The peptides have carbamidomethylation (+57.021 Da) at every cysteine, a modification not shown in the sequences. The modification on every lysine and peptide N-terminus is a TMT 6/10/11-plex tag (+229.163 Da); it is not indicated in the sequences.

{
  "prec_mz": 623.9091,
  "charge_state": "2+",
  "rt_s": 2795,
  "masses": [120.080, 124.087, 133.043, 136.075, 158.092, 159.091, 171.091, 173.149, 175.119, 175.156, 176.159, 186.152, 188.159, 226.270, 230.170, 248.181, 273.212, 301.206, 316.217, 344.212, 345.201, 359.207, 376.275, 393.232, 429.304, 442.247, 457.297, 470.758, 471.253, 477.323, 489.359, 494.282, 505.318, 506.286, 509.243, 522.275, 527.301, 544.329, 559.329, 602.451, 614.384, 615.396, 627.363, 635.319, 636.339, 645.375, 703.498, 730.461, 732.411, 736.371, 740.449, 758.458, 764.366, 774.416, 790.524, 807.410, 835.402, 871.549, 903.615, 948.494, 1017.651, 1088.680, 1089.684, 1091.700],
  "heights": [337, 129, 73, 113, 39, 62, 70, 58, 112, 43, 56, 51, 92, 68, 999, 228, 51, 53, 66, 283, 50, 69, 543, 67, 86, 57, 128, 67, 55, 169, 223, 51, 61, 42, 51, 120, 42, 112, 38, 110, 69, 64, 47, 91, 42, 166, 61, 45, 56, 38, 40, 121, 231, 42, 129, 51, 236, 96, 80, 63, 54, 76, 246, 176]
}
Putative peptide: NLSTILK
Confidence: near certain, 99%
Also possible: none
PTMs: only the fixed ones
Chemical formula: C51[13C]8H105N11[15N]2O15
Calculated mass: 1245.8062 Da
Precursor error: -2.1 ppm
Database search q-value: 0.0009
From protein: Cell cycle checkpoint protein RAD1 (RAD1, O60671)
Protein positions: 26-32
Species: Homo sapiens
Identified fragments: 230.170 is intact tag, 316.217 is a1, 344.212 is b1, 376.275 is y1, 429.304 is a2, 457.297 is b2, 489.359 is y2, 527.301 is b3-NH3, 544.329 is b3, 602.451 is y3, 615.396 is precursor-NH3²⁺, 627.363 is b4-H2O, 645.375 is b4, 703.498 is y4, 730.461 is a5, 740.449 is b5-H2O, 758.458 is b5, 790.524 is y5, 871.549 is b6, 903.615 is y6

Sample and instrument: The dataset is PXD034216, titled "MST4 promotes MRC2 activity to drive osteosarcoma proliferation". The origin of the sample is Homo sapiens. The sample: strain: SaOS-2; material: osteosarcoma cells; tmt mix: MST4 overexpression and empty vector control, three replicates each. Enzyme used for proteolysis: trypsin. Fragmentation was carried out by HCD, with Orbitrap Fusion as the instrument.